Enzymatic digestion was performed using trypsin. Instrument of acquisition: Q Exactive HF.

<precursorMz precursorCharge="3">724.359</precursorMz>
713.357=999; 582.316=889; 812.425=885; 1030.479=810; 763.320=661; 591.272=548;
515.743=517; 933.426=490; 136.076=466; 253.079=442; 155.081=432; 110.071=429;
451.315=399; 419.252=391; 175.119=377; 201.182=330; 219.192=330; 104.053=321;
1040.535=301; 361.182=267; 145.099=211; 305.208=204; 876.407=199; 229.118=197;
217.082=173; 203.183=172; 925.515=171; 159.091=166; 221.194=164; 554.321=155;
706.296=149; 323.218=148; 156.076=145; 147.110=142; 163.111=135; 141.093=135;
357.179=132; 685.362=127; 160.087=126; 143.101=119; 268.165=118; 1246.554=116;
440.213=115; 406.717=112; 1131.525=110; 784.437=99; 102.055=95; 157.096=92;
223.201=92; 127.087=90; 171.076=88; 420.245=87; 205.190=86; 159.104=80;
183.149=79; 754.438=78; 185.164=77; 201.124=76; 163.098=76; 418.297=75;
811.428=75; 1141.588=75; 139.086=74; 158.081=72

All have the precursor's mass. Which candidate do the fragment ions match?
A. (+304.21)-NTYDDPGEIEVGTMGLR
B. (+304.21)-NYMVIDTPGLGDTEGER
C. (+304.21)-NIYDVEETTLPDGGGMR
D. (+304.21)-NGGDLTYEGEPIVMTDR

Choose B, (+304.21)-NYMVIDTPGLGDTEGER. The b and y ion matches total 2 for A, 18 for B, 2 for C and 2 for D.

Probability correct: 99%
Fragment matches: b3 (713.357) | b2 (582.316) | b4 (812.425) | y10 (1030.479) | y7 (763.320) | y5 (591.272) | y10^2 (515.743) | y9 (933.426) | imm(Y) (136.076) | int PG (155.081) | b1 (419.252) | y1 (175.119) | imm(M) (104.053) | b6 (1040.535) | y3 (361.182) | y8 (876.407) | int ID (229.118) | int DT (217.082) | b5 (925.515) | a2 (554.321) | y6 (706.296) | a3 (685.362) | int PGL (268.165) | y12 (1246.554) | int PGLGD (440.213) | y11 (1131.525) | imm(E) (102.055) | int PG-28 (127.087) | int ID-28 (201.124) | b7 (1141.588)